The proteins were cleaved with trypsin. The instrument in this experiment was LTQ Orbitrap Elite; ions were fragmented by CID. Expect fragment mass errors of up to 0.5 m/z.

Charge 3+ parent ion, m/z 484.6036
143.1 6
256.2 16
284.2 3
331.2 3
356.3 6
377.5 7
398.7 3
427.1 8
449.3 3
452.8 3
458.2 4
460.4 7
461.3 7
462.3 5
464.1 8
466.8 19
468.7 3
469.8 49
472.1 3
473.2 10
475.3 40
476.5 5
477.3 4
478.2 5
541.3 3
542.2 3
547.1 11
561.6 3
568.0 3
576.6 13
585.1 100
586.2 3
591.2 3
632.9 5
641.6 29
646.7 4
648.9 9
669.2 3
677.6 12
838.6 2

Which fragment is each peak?
y3+ at 331.2, y4+ at 460.4, y6++ at 356.3, y9++ at 541.3, y10++ at 585.1, y11++ at 641.6, b2+ at 284.2, b9++ at 561.6, a1+ at 143.1, a2+ or y2-H2O+ at 256.2

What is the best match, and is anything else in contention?
[Carbamidomethyl]-IISKIENHEGVR (highly likely, 85%)

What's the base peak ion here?
m/z 585.1, ion y10++, the last 10 residues (SKIENHEGVR), charge 2+.

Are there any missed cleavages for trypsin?
The missed-cleavage count is 1, with no cut after K4.

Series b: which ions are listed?
b2 and b9.